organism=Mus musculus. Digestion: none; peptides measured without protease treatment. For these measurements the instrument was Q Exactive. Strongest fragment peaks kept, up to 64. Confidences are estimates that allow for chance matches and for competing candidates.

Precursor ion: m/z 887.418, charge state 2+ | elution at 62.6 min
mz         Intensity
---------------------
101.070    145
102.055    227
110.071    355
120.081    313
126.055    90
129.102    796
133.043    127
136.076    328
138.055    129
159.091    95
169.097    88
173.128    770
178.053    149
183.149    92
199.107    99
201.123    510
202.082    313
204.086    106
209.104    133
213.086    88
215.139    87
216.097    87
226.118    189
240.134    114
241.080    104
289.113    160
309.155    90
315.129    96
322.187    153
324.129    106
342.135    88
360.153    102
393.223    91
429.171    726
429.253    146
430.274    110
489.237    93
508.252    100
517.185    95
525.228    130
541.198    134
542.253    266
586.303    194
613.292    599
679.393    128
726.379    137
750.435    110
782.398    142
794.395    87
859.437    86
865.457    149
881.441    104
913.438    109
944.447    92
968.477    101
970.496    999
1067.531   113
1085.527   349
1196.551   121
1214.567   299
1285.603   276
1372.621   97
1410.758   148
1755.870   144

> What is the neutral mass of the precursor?
1772.821 Da, obtained as 2 × (m/z − 1.00728).

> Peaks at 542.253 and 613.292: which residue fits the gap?
Difference 71.039, in line with alanine (A) (residue mass 71.037).

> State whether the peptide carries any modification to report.
No, none to report.

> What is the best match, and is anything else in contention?
SISNSAEDPFIAIHADS [confident]

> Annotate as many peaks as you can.
102.06 E immonium
110.07 H immonium
120.08 F immonium
173.13 a2
201.12 b2
202.08 internal-SN
209.10 internal-HA
213.09 internal-DP
289.11 internal-SNS
322.19 internal-AIH
324.13 internal-HAD
360.15 internal-DPF
393.22 internal-AIHA
429.17 y4
489.24 b5
542.25 y5
613.29 y6
679.39 internal-PFIAIH
726.38 y7
970.50 y9
1085.53 y10
1196.55 y11-H2O
1214.57 y11
1285.60 y12
1372.62 y13

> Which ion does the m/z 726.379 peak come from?
At m/z 726.379: y7, corresponding to the last 7 residues (IAIHADS), charge 1+.

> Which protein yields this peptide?
Pancreatic alpha-amylase 2a5 (Amy2a5, P00688), residues 490 to 506; number of other genes with the same peptide: 2.

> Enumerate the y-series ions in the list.
y4, y5, y6, y7, y9, y10, y11, y12 and y13.

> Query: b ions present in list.
b2 and b5.